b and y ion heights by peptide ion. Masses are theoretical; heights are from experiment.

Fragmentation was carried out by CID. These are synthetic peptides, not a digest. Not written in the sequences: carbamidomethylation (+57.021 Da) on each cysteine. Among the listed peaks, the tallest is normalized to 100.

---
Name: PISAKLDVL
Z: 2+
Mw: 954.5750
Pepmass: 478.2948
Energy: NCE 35
mass: [211.144,231.170,298.176,363.213,369.213,412.747,459.281,497.308,587.376,610.392,658.413,725.419,745.445,824.488,858.529]
intensity: [21,2,4,4,2,36,1,3,4,3,5,5,100,16,6]
ann: ["b2","y2","b3","b7^2+","b4","b8^2+","y4","b5","y5","b6","y6","b7","y7","b8","y8"]

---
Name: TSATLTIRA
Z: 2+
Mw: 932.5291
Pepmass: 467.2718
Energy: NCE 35
mass: [189.087,246.156,260.124,359.240,361.172,373.232,416.748,422.748,460.288,474.256,573.372,575.304,674.420,688.388,745.457]
intensity: [21,18,9,27,27,9,3,100,79,6,39,15,42,3,61]
ann: ["b2","y2","b3","y3","b4","y7^2+","y8^2+","b8^2+","y4","b5","y5","b6","y6","b7","y7"]

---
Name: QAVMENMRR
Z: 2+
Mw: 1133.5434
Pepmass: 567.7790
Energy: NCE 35
mass: [175.119,299.171,468.231,480.723,503.750,559.254,576.303,836.387,960.439,1006.492]
intensity: [2,1,2,2,2,100,2,1,3,1]
ann: ["y1","b3","y7^2+","b8^2+","y8^2+","b5","y4","y6","b8","y8"]

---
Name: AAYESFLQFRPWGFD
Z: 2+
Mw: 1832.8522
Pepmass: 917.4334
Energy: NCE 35
mass: [281.113,338.135,435.187,522.219,524.214,583.293,607.304,621.267,655.830,656.827,669.288,700.343,748.870,764.865,777.368,782.372,846.396,850.915,881.915,924.436,1052.495,1057.499,1165.579,1213.600,1310.653,1312.647,1399.679,1496.732,1553.754]
intensity: [2,2,2,6,3,2,2,70,4,4,16,4,14,15,63,34,15,87,16,32,33,31,17,100,3,8,7,6,2]
ann: ["y2","y3","b4","b5","y4","y9^2+","b10^2+","y5","b11^2+","y10^2+","b6","y11^2+","b12^2+","y12^2+","y6","b7","y13^2+","b14^2+","y14^2+","y7","y8","b9","y9","b10","b11","y10","y11","b12","b13"]

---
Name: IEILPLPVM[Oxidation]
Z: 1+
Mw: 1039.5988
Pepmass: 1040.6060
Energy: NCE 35
mass: [356.218,362.174,469.302,475.258,566.355,572.311,679.439,685.395,776.492,798.479,875.560]
intensity: [4,43,4,2,13,100,29,25,1,6,28]
ann: ["b3","y3","b4","y4","b5","y5","b6","y6","b7","y7","b8"]

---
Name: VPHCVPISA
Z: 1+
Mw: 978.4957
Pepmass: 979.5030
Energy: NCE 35
mass: [334.187,387.224,486.292,494.218,593.286,646.323,690.339,783.382,803.423,880.435,890.455]
intensity: [1,5,6,8,44,2,1,100,11,3,18]
ann: ["b3","y4","y5","b4","b5","y6","b6","y7","b7","y8","b8"]

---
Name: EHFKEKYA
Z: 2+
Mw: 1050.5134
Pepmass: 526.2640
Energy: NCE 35
mass: [253.118,267.109,381.213,393.213,400.208,414.177,461.743,481.740,510.256,542.272,638.351,671.315,785.419,799.410]
intensity: [44,45,25,4,16,16,65,100,24,4,22,9,87,47]
ann: ["y2","b2","y3","y6^2+","b6^2+","b3","y7^2+","b7^2+","y4","b4","y5","b5","y6","b6"]

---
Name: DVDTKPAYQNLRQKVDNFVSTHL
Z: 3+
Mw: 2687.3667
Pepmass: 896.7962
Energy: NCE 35
mass: [269.161,431.177,457.241,703.377,765.389,817.420,829.436,835.952,878.971,932.447,936.484,981.513,1017.032,1018.484,1031.516,1065.558,1067.040,1116.574,1129.606,1159.611,1180.130,1210.614,1237.643]
intensity: [1,6,2,1,2,9,3,1,6,3,11,3,2,1,2,100,40,6,7,1,4,7,4]
ann: ["y2","b4","y4","y6","b13^2+","y7","b14^2+","y14^2+","b15^2+","y8","b16^2+","y16^2+","y17^2+","b9","y9","y18^2+","b18^2+","b19^2+","y19^2+","y10","y20^2+","b21^2+","y21^2+"]